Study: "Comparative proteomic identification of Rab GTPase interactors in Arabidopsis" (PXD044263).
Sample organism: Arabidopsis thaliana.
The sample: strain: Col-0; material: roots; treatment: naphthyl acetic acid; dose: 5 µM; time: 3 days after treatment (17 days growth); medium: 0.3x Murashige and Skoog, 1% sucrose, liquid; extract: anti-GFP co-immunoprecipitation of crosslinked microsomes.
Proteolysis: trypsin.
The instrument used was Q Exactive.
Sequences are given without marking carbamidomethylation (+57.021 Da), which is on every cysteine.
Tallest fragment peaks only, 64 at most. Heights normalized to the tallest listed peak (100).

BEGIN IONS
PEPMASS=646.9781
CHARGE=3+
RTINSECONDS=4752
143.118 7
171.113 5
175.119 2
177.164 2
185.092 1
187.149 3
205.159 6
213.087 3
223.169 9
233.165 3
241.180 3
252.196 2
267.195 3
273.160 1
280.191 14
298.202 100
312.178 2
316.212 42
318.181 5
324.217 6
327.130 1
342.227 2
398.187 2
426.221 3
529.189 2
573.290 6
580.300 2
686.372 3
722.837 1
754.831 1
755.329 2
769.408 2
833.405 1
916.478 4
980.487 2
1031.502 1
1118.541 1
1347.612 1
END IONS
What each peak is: 175.12 y1 | 312.18 y2 | 426.22 y3 | 573.29 y4 | 686.37 y5 | 833.41 y6 | 754.83 y12(2+) | 171.11 b2 | 318.18 b3 | 769.41 y6-CH4SO | 916.48 y7-CH4SO | 1031.50 y8-CH4SO | 1118.54 y9-CH4SO | 1347.61 y11-CH4SO | 722.84 y12-CH4SO(2+) | 143.12 a2 | 755.33 y12(2+) M+1
Interpretation: AVFLPDNSDFM(ox)IFNHR
Confidence in the match: 90%
Could also be: none
Modified residues: oxidation on M11
Formula: C88H127N23O25S
Precursor error: +1.6 ppm
Cleavages seen: 9 of 15
Protein match: Membrane magnesium transporter (At5g03345, Q2HIM5)
Species: Arabidopsis thaliana
Precursor neutral mass: 1937.912 Da
Order taken from the database: A1-V2, P5-F10